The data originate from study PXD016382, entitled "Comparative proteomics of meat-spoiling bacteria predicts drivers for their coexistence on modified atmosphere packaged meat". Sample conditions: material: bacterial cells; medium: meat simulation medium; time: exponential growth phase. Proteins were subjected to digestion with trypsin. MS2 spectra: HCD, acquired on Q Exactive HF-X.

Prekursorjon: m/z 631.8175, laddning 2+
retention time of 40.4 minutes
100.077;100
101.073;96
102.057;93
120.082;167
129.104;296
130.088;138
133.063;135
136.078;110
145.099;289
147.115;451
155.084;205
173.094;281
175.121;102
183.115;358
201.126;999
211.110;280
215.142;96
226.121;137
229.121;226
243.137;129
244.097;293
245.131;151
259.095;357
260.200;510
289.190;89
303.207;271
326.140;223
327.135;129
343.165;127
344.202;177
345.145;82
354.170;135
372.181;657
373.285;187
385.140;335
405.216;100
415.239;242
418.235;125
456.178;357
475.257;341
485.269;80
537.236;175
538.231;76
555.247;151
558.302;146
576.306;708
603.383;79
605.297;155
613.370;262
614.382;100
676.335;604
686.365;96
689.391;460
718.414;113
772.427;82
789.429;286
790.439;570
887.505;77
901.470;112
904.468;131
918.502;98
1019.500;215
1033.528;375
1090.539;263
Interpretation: ATADDADLTELK (confidence 99%)
Modified residues: none
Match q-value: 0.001
Source protein: Chaperone protein DnaK (dnaK, A0AB35FWL2)
Position in protein: 550-561
Protein's organism: Leuconostoc gelidum
Neutral mass: 1261.620 Da
Order not shown by the fragments: A1-T2, D5-A6, L8-E10
Marked peaks: [(147.115, "y1"), (260.200, "y2"), (603.383, "y5"), (718.414, "y6"), (904.468, "y8"), (1019.500, "y9"), (1090.539, "y10"), (173.094, "b2"), (129.104, "y1-H2O"), (130.088, "y1-NH3"), (155.084, "b2-H2O"), (226.121, "b3-H2O"), (456.178, "b5-H2O"), (145.099, "a2"), (102.057, "Imm-E")]